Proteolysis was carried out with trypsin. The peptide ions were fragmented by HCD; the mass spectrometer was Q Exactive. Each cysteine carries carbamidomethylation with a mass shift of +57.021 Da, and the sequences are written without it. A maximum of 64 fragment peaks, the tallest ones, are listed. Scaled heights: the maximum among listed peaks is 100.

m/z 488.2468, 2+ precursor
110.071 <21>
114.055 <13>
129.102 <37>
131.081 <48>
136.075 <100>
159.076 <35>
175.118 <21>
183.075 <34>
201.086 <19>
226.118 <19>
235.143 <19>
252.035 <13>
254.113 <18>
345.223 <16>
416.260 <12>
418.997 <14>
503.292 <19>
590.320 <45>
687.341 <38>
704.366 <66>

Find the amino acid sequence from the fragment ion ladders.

The precursor is at m/z 488.2468, its charge is 2+, and its neutral mass is 974.479 Da.

y series from the C-terminal end, starting value H2O + H+ (19.018):
y1 175.118: +156.100 = R
y3 345.223: +170.105 = possibly A + V, or G + L/I (order not shown)
y4 416.260: +71.037 = A
y5 503.292: +87.032 = S
y6 590.320: +87.028 = S
y7 704.366: +114.046 = N
From the end of the y ladder to the whole peptide (MH+): 271.12 = possibly D + R (order not shown)

Stepping through the b ions from the N-terminus, beginning from a proton (1.007):
b1 114.055: +113.048 = A with the terminal +42.01
b2 201.086: +87.031 = S

Joining the ladders at b 201.086 and y 704.366: 71.04 = A

Reading, N- to C-terminus: [Acetyl]-ASANSSA<gap 170.105>R (unresolved stretches are given as masses).

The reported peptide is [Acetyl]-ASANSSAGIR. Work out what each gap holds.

170.105 Da is GI, whose residues add up to 170.106.
Whole peptide: calculated 974.478 Da, measured 974.479.

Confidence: 99%
Peak labels: 704.366 = y7 | 131.081 = SA-CO internal | 590.320 = y6 | 687.341 = y7-NH3 | 159.076 = SA internal | 183.075 = b2-H2O | 175.118 = y1 | 201.086 = b2 | 503.292 = y5 | 254.113 = b3-H2O | 345.223 = y3 | 114.055 = b1 | 416.260 = y4